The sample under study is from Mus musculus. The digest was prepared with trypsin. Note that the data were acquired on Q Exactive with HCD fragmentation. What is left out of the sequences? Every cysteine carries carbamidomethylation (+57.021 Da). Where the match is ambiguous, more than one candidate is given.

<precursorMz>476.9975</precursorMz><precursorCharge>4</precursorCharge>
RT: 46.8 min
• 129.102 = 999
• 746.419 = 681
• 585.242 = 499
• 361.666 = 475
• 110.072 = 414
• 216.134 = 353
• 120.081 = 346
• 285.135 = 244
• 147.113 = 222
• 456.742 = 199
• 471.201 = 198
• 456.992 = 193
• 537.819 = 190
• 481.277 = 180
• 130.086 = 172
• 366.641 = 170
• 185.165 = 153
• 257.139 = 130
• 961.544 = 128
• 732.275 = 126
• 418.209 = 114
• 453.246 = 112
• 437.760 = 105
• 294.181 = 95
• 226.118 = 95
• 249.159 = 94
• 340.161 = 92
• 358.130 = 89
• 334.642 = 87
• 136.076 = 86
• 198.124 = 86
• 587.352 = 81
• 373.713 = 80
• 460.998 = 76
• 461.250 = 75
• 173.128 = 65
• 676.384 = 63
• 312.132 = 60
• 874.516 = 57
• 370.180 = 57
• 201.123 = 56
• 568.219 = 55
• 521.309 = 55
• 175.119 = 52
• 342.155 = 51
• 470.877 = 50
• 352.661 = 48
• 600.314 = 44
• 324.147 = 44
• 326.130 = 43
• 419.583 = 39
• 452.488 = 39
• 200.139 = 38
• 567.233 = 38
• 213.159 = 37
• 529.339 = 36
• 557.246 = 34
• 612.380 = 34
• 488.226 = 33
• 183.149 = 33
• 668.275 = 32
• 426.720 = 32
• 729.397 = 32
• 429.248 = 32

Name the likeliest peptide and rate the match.
HFGENM[Oxidation]VISKPQNLFK
Conf.: almost certain
Runners-up: none in contention

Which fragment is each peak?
{"y(1)": 147.113, "y(2)": 294.181, "y(4)": 521.309, "y(6)": 746.419, "y(6)²⁺": 373.713, "y(7)": 874.516, "y(7)²⁺": 437.760, "y(8)": 961.544, "y(8)²⁺": 481.277, "y(9)²⁺": 537.819, "y(10)²⁺": 587.352, "b(2)": 285.135, "b(3)": 342.155, "b(4)": 471.201, "b(5)": 585.242, "b(6)": 732.275, "b(6)²⁺": 366.641, "y(1)-H2O": 129.102, "y(1)-NH3": 130.086, "y(6)-NH3": 729.397, "y(7)-NH3²⁺": 429.248, "b(3)-H2O": 324.147, "b(5)-H2O": 567.233, "b(5)-NH3": 568.219, "b(6)-CH4SO": 668.275, "b(6)-NH3²⁺": 358.130, "a(2)": 257.139, "a(5)": 557.246, "prec-CH4SO⁴⁺": 460.998, "internal IS-CO": 173.128, "internal VI-CO": 185.165, "internal PQ-CO": 198.124, "internal IS": 201.123, "internal VI": 213.159, "internal SK": 216.134, "internal PQ": 226.118, "internal PQN": 340.161, "internal PQNL": 453.246, "internal PQNLF": 600.314, "immonium H": 110.072, "immonium F": 120.081, "prec-CH4SO⁴⁺ 13C": 461.250}

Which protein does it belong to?
Myb-binding protein 1A (Mybbp1a, Q7TPV4), residues 330 to 345.